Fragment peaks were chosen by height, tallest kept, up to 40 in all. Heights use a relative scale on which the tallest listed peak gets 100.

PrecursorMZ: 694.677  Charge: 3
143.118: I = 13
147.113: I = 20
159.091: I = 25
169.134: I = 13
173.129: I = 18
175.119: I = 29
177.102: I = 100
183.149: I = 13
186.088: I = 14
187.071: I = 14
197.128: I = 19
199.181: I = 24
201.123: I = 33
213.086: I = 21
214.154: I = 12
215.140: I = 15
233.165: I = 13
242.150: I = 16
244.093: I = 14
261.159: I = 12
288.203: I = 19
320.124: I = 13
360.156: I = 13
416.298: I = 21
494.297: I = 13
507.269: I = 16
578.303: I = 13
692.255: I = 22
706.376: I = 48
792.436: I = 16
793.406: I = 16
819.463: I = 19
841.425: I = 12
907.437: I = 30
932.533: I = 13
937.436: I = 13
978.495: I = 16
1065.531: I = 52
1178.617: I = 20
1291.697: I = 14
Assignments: y1 +K at 147.113, y3 +LR at 416.298, y6 +FND at 792.436, y8 +GE at 978.495, y9 +S at 1065.531, y10 +I at 1178.617, y11 +L at 1291.697, b2 +[+57.0215]-FD at 320.124, b6 at 692.255, a1 at 177.102, int GGE at 244.093
Sequence: [+57.0215]-FDGGEEVLISGEFNDLRK, 75%
Precursor neutral mass: 2081.009 Da

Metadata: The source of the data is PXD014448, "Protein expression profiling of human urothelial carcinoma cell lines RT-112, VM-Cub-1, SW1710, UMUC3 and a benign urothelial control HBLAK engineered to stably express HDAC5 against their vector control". The specimen is from Homo sapiens. Conditions of this sample: strain: HBLAK; material: cultured cells; genotype: empty vector control; health: benign urothelial; medium: CnT-Prime epithelial culture medium. Enzyme used for proteolysis: trypsin. Note that the data were acquired on Q Exactive with HCD fragmentation.